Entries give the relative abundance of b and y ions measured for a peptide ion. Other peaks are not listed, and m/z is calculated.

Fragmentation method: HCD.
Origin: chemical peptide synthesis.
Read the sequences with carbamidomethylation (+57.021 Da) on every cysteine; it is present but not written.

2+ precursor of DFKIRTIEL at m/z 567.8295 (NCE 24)
pico 132.1019 intens. 7 y1+
pico 261.1445 intens. 8 y2+
pico 263.1026 intens. 7 b2+
pico 381.2189 intens. 1 b6++
pico 391.1976 intens. 4 b3+
pico 436.7818 intens. 46 y7++
pico 437.7609 intens. 9 b7++
pico 475.2762 intens. 2 y4+
pico 502.2822 intens. 57 b8++
pico 504.2816 intens. 7 b4+
pico 510.3160 intens. 100 y8++
pico 631.3774 intens. 19 y5+
pico 660.3828 intens. 3 b5+
pico 744.4614 intens. 41 y6+
pico 761.4304 intens. 3 b6+
pico 872.5564 intens. 19 y7+
pico 874.5145 intens. 20 b7+
pico 1003.5571 intens. 8 b8+

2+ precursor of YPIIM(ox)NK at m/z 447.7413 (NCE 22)
pico 147.1128 intens. 1 y1+
pico 261.1234 intens. 13 b2+
pico 261.1557 intens. 1 y2+
pico 317.6833 intens. 4 y5++
pico 366.2097 intens. 100 y6++
pico 374.2074 intens. 4 b3+
pico 408.1911 intens. 4 y3+
pico 487.2915 intens. 1 b4+
pico 521.2752 intens. 15 y4+
pico 634.3593 intens. 30 y5+
pico 731.4120 intens. 23 y6+
pico 748.3698 intens. 1 b6+

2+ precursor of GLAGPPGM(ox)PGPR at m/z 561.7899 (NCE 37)
pico 171.1128 intens. 44 b2+
pico 175.1190 intens. 2 y1+
pico 242.1499 intens. 13 b3+
pico 272.1717 intens. 2 y2+
pico 299.1714 intens. 7 b4+
pico 364.1814 intens. 29 y7++
pico 412.7078 intens. 93 y8++
pico 426.2459 intens. 44 y4+
pico 441.2185 intens. 2 y9++
pico 573.2814 intens. 2 y5+
pico 630.3028 intens. 17 y6+
pico 727.3556 intens. 100 y7+
pico 824.4083 intens. 29 y8+
pico 881.4298 intens. 18 y9+
pico 952.4669 intens. 10 y10+

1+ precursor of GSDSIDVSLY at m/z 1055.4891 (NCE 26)
pico 182.0812 intens. 2 y1+
pico 295.1652 intens. 5 y2+
pico 347.1198 intens. 16 b4+
pico 382.1973 intens. 6 y3+
pico 460.2038 intens. 22 b5+
pico 481.2657 intens. 4 y4+
pico 575.2308 intens. 42 b6+
pico 596.2926 intens. 9 y5+
pico 674.2991 intens. 100 b7+
pico 709.3767 intens. 4 y6+
pico 761.3312 intens. 46 b8+
pico 874.4153 intens. 35 b9+

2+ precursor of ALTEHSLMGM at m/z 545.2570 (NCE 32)
pico 150.0583 intens. 78 y1+
pico 185.1284 intens. 19 b2+
pico 207.0798 intens. 100 y2+
pico 338.1203 intens. 17 y3+
pico 552.2776 intens. 14 b5+
pico 639.3097 intens. 40 b6+
pico 675.2953 intens. 12 y6+
pico 752.3937 intens. 45 b7+
pico 883.4342 intens. 32 b8+
pico 905.3856 intens. 30 y8+
pico 940.4557 intens. 16 b9+

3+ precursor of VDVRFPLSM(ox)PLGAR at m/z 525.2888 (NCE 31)
pico 175.1190 intens. 4 y1+
pico 215.1026 intens. 5 b2+
pico 246.1561 intens. 1 y2+
pico 257.1608 intens. 17 y5++
pico 303.1775 intens. 12 y3+
pico 309.1739 intens. 2 b5++
pico 314.1711 intens. 1 b3+
pico 330.6785 intens. 4 y6++
pico 357.7003 intens. 6 b6++
pico 374.1945 intens. 1 y7++
pico 414.2423 intens. 3 b7++
pico 416.2616 intens. 7 y4+
pico 457.7584 intens. 2 b8++
pico 470.2722 intens. 3 b4+
pico 479.2629 intens. 2 y9++
pico 513.3143 intens. 100 y5+
pico 531.2761 intens. 2 b9++
pico 552.7972 intens. 1 y10++
pico 617.3406 intens. 13 b5+
pico 630.8477 intens. 2 y11++
pico 660.3497 intens. 5 y6+
pico 680.3819 intens. 10 y12++
pico 714.3933 intens. 1 b6+
pico 737.8954 intens. 10 y13++
pico 747.3818 intens. 8 y7+
pico 827.4774 intens. 11 b7+
pico 860.4658 intens. 1 y8+
pico 914.5094 intens. 7 b8+
pico 957.5186 intens. 1 y9+
pico 1061.5448 intens. 5 b9+

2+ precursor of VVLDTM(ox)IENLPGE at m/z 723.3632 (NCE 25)
pico 148.0604 intens. 2 y1+
pico 199.1441 intens. 4 b2+
pico 205.0819 intens. 2 y2+
pico 302.1347 intens. 100 y3+
pico 312.2282 intens. 1 b3+
pico 415.2187 intens. 4 y4+
pico 427.2551 intens. 1 b4+
pico 528.3028 intens. 1 b5+
pico 529.2617 intens. 1 y5+
pico 658.3043 intens. 1 y6+
pico 675.3382 intens. 3 b6+
pico 771.3883 intens. 1 y7+
pico 788.4222 intens. 3 b7+
pico 917.4648 intens. 2 b8+
pico 1031.5078 intens. 7 b9+
pico 1144.5918 intens. 24 b10+

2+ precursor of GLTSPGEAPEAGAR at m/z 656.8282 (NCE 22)
pico 171.1128 intens. 7 b2+
pico 175.1190 intens. 1 y1+
pico 246.1561 intens. 1 y2+
pico 272.1605 intens. 12 b3+
pico 303.1775 intens. 2 y3+
pico 336.1772 intens. 1 y7++
pico 359.1925 intens. 15 b4+
pico 374.2146 intens. 2 y4+
pico 429.2092 intens. 1 y9++
pico 456.2453 intens. 3 b5+
pico 477.7356 intens. 100 y10++
pico 503.2572 intens. 1 y5+
pico 513.2667 intens. 1 b6+
pico 521.2516 intens. 42 y11++
pico 571.7755 intens. 17 y12++
pico 600.3100 intens. 21 y6+
pico 628.3175 intens. 1 y13++
pico 642.3093 intens. 6 b7+
pico 671.3471 intens. 15 y7+
pico 713.3464 intens. 7 b8+
pico 800.3897 intens. 2 y8+
pico 810.3992 intens. 1 b9+
pico 857.4112 intens. 6 y9+
pico 939.4418 intens. 1 b10+
pico 954.4639 intens. 57 y10+
pico 1010.4789 intens. 1 b11+
pico 1041.4960 intens. 7 y11+
pico 1138.5375 intens. 1 b13+
pico 1142.5437 intens. 2 y12+